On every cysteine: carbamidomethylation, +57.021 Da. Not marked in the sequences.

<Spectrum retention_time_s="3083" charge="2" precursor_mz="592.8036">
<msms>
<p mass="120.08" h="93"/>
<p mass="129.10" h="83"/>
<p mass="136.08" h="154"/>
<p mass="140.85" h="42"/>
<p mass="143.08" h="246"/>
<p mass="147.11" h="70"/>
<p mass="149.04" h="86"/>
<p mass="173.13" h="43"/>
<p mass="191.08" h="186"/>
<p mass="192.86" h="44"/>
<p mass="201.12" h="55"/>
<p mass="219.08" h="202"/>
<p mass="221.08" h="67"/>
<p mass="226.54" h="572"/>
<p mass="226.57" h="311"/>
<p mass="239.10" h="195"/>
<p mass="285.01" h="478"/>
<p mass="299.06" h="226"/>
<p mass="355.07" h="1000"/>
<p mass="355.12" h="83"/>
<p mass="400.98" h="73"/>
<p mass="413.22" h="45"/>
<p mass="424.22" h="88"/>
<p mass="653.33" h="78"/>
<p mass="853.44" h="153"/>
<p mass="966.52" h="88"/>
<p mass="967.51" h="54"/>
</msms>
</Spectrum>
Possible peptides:
- SMLSLSAAYNK - 99%
Formula: C51H85N13O17S; Precursor mass error: +1.6 ppm; Cleavages seen: 5 of 10; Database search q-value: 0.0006
Peak annotations: [(147.11, "y1"), (424.22, "y3"), (653.33, "y6"), (853.44, "y8"), (966.52, "y9"), (219.08, "b2"), (129.10, "y1-H2O"), (191.08, "a2"), (136.08, "imm Y")]

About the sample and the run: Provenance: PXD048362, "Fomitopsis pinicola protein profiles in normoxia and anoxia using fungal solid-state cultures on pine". Organism: Fomitopsis pinicola. Proteolysis was carried out with trypsin. Tandem mass spectra were obtained on Orbitrap Exploris 480.